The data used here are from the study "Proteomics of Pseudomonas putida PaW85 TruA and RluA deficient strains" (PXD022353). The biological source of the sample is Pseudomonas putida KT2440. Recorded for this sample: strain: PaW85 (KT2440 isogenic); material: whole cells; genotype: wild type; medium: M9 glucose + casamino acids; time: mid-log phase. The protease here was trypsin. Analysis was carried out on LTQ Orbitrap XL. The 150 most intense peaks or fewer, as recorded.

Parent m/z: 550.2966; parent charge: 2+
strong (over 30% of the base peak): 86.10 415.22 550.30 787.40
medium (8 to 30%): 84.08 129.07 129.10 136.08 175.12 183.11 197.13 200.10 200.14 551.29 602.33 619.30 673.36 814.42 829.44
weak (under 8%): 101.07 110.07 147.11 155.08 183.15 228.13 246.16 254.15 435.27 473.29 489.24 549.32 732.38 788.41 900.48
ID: GAALNAELQGR
Assignment confidence: near certain, 99%
Other contenders: none
PTMs: none | Molecular formula: C45H78N16O16 | Explained intensity: 57%
Assignments: 175.12 is y1, 473.29 is y4, 602.33 is y5, 673.36 is y6, 787.40 is y7, 129.07 is b2, 200.10 is b3, 101.07 is a2, 550.30 is prec^2, 200.14 is internal-LN-CO, 228.13 is internal-LN, 86.10 is imm(L/I), 788.41 is y7+i